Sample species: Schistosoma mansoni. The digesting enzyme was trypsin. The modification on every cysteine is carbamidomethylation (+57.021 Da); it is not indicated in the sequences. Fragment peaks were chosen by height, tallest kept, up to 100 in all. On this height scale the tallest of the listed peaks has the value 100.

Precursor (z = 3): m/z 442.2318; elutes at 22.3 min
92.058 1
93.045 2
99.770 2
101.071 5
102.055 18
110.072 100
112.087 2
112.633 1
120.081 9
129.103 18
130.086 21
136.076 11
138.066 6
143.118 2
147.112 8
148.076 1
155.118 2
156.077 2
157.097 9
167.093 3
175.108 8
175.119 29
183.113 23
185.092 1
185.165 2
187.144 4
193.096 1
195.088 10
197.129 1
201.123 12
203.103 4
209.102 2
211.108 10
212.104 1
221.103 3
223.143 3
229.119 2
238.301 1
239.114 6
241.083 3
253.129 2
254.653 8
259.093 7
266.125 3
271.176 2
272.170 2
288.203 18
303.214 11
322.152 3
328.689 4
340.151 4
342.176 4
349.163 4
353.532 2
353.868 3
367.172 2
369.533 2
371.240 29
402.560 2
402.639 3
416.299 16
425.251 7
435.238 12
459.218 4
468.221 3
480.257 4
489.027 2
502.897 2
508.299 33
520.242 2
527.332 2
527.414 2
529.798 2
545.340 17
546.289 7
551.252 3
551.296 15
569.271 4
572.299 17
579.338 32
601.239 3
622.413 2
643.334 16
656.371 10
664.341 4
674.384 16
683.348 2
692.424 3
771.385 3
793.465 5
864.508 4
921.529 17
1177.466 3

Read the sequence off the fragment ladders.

At charge 3+, a precursor m/z of 442.2318 gives a neutral mass of 1323.674 Da.

Start at 19.018 (water plus a proton) and follow the y series from the C-terminus:
y1 175.119: +156.101 = R
y2 288.203: +113.084 = L/I
y3 435.238: +147.035 = M(+15.99)
y4 572.299: +137.061 = H
y5 643.334: +71.035 = A
How far from the last y ion to MH+? 681.35 = a stretch of undetermined residues

With a proton (1.007) as the starting point, the b ladder from the N-terminus reads:
b2 203.103: +202.096 = perhaps A + M, or T + T (order unknown)
b? 468.221: +265.118 = perhaps H + Q (order unknown)
b? 569.271: +101.050 = T

Given the precursor mass, the b ion at 569.271 and the y ion at 643.334 break bonds that are 113.08 apart: L/I

So far the sequence reads <202.096><265.118>TLAHM[Oxidation]LR, with masses in place of the unread parts. Mass does not tell L from I, so L stands for either.

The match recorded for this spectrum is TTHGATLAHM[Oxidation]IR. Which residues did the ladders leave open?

TT accounts for the 202.096 gap (calc. 202.095).
HGA accounts for the 265.118 gap (calc. 265.117).
Its calculated mass is 1323.672 Da, and the precursor gives 1323.674.

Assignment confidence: 99%
Fragment assignments:
110.072,imm(H)
508.299,y(4)-64
579.338,y(5)-64
371.240,y(3)-64
175.119,y(1)
288.203,y(2)
921.529,y(9)-64
572.299,y(4)
643.334,y(5)
435.238,y(3)
175.108,a(2)
793.465,y(7)-64
864.508,y(8)-64
664.341,b(7)-18
569.271,b(6)
203.103,b(2)
322.152,b(3)-18
692.424,y(6)-64
468.221,b(5)
266.125,int. HGA
551.252,b(6)-18
112.087,imm(R-17)
367.172,int. THGA
271.176,y(2)-17
185.092,b(2)-18